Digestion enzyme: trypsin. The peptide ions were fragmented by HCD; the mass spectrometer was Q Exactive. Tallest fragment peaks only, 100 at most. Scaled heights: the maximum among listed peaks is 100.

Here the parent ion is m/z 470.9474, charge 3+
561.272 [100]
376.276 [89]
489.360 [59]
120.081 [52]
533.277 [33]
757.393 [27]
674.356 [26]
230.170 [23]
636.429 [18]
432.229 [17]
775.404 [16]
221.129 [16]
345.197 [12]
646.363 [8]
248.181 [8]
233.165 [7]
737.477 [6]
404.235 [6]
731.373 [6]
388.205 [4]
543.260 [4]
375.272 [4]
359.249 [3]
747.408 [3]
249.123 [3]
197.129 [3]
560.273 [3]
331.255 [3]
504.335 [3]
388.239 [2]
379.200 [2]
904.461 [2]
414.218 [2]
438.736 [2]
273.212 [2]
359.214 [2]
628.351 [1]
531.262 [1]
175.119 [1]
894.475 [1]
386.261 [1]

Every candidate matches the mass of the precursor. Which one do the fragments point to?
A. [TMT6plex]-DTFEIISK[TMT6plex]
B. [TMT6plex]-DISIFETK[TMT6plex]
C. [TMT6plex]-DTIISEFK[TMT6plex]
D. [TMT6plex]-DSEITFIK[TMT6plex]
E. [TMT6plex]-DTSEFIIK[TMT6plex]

[TMT6plex]-DSEITFIK[TMT6plex], option D.

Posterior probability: 99%
Matched peaks: 376.276 (y1) | 489.360 (y2) | 636.429 (y3) | 737.477 (y4) | 345.197 (b1) | 432.229 (b2) | 561.272 (b3) | 674.356 (b4) | 775.404 (b5) | 359.249 (y1-NH3) | 414.218 (b2-H2O) | 543.260 (b3-H2O) | 757.393 (b5-H2O) | 904.461 (b6-H2O) | 404.235 (a2) | 533.277 (a3) | 646.363 (a4) | 747.408 (a5) | 221.129 (internal TF-CO) | 249.123 (internal TF) | 120.081 (imm(F)) | 230.170 (intact tag)